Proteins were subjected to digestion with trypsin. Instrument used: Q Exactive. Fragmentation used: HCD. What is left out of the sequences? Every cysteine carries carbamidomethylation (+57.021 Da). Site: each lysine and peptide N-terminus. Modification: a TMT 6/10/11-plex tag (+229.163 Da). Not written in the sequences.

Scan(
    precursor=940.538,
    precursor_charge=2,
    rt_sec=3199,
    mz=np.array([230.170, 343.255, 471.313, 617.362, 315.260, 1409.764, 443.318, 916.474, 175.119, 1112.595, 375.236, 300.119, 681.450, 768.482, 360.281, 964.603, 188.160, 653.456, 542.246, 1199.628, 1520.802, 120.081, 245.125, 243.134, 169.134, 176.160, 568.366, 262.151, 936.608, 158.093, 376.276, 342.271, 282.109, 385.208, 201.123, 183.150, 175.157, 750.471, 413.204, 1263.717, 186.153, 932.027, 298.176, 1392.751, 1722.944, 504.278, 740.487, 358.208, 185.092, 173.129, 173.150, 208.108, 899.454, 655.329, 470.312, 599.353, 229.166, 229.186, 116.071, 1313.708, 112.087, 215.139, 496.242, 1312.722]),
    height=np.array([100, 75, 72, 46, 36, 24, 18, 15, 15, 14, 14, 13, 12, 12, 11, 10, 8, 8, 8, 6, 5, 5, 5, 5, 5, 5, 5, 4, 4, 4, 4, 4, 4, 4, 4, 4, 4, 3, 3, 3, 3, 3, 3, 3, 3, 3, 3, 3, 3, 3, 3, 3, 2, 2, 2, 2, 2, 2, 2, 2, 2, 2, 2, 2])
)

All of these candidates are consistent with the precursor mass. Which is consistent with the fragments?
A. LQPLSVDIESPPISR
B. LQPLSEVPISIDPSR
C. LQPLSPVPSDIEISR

Answer C: LQPLSPVPSDIEISR. Matched b and y ions: 12 for A, 11 for B and 17 for C.

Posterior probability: 99%
Marked peaks:
y1	175.119
y2	262.151
y3	375.236
y4	504.278
y5	617.362
y8	916.474
y10	1112.595
y11	1199.628
y12	1312.722
y13	1409.764
b1	343.255
b2	471.313
b3	568.366
b4	681.450
b5	768.482
b7	964.603
b10	1263.717
y1-NH3	158.093
y2-NH3	245.125
y3-NH3	358.208
y5-H2O	599.353
y8-NH3	899.454
y13-NH3	1392.751
y14-NH3	1520.802
b5-H2O	750.471
a1	315.260
a2	443.318
a4	653.456
a5	740.487
a7	936.608
prec-NH3^2	932.027
LS-CO internal	173.129
SP internal	185.092
LS internal	201.123
IE-CO internal	215.139
IE internal	243.134
PSD-H2O internal	282.109
PLS internal	298.176
PSD internal	300.119
PSDI internal	413.204
PVPSD internal	496.242
PSDIE internal	542.246
PSDIEI internal	655.329
imm(R-NH3)	112.087
intact tag	230.170